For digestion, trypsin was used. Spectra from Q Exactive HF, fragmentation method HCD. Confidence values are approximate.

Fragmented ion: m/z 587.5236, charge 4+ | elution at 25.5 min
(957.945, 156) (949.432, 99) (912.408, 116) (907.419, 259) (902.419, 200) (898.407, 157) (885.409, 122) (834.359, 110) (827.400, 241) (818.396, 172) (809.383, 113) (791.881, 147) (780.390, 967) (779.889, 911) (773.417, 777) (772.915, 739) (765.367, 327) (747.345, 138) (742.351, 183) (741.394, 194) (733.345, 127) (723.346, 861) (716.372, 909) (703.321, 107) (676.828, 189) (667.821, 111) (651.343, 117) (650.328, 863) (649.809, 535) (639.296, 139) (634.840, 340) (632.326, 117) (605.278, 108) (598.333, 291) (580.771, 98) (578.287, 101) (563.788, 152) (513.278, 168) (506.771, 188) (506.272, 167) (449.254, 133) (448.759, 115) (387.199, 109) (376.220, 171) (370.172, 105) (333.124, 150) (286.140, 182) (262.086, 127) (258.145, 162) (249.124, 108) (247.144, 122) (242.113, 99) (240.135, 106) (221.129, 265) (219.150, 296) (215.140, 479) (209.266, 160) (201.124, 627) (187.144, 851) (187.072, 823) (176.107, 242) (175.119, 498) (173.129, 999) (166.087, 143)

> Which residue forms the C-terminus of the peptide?
That is lysine (K).

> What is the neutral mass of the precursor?
2346.065 Da, i.e. (m/z − 1.00728) × 4.

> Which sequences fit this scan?
  GEVFTC(cam)AVMHEALHN(deam)HHTQK, 0.98

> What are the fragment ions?
187.07 b2 | 765.37 y6 | 907.42 y15(2+) | 827.40 y14(2+) | 902.42 y7 | 676.83 y11(2+) | 742.35 y12(2+) | 286.14 b3 | 818.40 y14-18(2+) | 376.22 y3 | 513.28 y4 | 258.15 a3 | 898.41 y15-18(2+) | 957.95 y16(2+) | 333.12 internal-TC(cam)A | 791.88 y13(2+) | 733.35 y12-18(2+) | 885.41 y7-17 | 632.33 y5-18 | 667.82 y11-18(2+) | 605.28 y15(3+) | 949.43 y16-17(2+)